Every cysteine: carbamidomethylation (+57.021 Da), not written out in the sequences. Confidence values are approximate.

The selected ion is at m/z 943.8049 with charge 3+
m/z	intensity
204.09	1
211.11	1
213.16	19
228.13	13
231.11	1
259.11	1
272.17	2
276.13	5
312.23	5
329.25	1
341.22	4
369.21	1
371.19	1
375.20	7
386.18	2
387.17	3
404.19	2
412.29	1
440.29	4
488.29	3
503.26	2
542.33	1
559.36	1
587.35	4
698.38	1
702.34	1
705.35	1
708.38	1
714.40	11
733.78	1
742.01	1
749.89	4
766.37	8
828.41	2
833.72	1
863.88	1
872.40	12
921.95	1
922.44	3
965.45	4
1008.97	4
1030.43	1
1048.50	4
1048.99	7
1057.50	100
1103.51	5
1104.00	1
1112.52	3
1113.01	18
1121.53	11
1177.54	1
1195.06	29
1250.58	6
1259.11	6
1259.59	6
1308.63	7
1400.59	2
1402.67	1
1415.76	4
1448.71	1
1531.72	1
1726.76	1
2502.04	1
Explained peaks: b2 = 213.16; internal-VQ = 228.13; y2 = 272.17; internal-QF = 276.13; b3 = 312.23; internal-IVQ = 341.22; internal-PSSV = 371.19; internal-VQF = 375.20; internal-QFQ = 404.19; a4 = 412.29; b4 = 440.29; internal-IVQF = 488.29; internal-VQFQ = 503.26; a5 = 559.36; b5 = 587.35; b6-NH3 = 698.38; y6 = 714.40; y13²⁺ = 766.37; y15-NH3²⁺ = 863.88; y15²⁺ = 872.40; y16²⁺ = 921.95; y16²⁺ M+1 = 922.44; y17²⁺ = 965.45; y18²⁺ = 1008.97; y19-H2O²⁺ = 1048.50; y19-NH3²⁺ = 1048.99; y19²⁺ = 1057.50; y20-H2O²⁺ = 1112.52; y20-NH3²⁺ = 1113.01; y20²⁺ = 1121.53; y21²⁺ = 1195.06; y22-NH3²⁺ = 1250.58; y23²⁺ = 1308.63; y13 = 1531.72; y15-NH3 = 1726.76
Best match: VIVQFQPSSVPDEWGTTQDGQTRPR picked at isotope +1 90%
Chemical formula: C123H190N36O41
Share of listed intensity explained: 85%
Bond coverage: 12 of 24
Source protein: SEC23-interacting protein (SEC23IP, Q9Y6Y8)
Location: 398-422
Neutral mass: 2828.393 Da (M+1 peak)

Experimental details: Sample from Homo sapiens. Sample conditions: strain: HCA2-hTert; material: primary fibroblasts; genotype: ATG7 knockout; treatment: heavy SILAC labeling (13C6 Arg, 13C6 Lys); time: 6 days of labeling; medium: SILAC MEM with 15% dialyzed FBS; setting: confluent quiescent culture. Digestion was done with trypsin. MS2 fragmentation method: HCD.